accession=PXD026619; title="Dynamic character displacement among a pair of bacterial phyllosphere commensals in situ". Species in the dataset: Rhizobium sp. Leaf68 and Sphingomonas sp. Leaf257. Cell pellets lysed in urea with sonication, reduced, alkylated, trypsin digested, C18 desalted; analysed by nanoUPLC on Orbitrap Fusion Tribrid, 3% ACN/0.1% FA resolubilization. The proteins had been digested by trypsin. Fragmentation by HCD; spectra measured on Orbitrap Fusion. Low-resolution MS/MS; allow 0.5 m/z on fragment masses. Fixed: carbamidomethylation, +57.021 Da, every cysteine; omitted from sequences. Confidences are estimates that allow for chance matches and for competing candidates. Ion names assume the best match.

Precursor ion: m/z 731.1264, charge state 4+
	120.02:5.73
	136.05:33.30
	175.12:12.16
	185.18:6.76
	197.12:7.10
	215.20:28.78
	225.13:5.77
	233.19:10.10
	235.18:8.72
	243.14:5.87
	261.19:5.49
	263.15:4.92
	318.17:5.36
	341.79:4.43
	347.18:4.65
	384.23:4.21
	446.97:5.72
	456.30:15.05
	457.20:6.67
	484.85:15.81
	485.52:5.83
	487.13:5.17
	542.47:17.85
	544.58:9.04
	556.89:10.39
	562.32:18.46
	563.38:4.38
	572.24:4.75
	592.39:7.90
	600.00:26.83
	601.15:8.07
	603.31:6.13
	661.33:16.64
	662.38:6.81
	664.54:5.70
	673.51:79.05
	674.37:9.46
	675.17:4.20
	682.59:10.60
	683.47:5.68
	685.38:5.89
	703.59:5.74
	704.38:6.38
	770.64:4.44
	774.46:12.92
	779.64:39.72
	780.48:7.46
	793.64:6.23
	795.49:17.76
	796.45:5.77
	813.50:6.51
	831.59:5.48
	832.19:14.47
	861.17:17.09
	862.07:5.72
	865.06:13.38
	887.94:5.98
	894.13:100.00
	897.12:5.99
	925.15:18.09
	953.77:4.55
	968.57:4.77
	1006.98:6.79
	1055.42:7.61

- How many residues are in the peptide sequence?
  It contains 26 residues.

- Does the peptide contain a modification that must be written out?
  No, none.

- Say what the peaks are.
  - y1 +R, 175.12
- y3 +GD, 347.18
- y5 +SK, 562.32
- y6 +V, 661.33
- y7 +I, 774.46
- y9 +GH, 968.57
- y9++, 484.85
- y10++ +D, 542.47
- y11++ +D, 600.00
- y12++ +F, 673.51
- y14++ +VL, 779.64
- y15++ +Y, 861.17
- y17++ +GA, 925.15
- y23+++, 865.06
- y24+++ +S, 894.13
- b2 +EL, 243.14
- b7, 813.50
- b2-H2O, 225.13
- b7-H2O, 795.49
- a2, 215.20
- immonium F, 120.02
- immonium Y, 136.05
- y5 13C, 563.38
- y6 13C, 662.38

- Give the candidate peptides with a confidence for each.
  1) ELSVDRIPYGAYVLFDDGHIVSKGDR	confident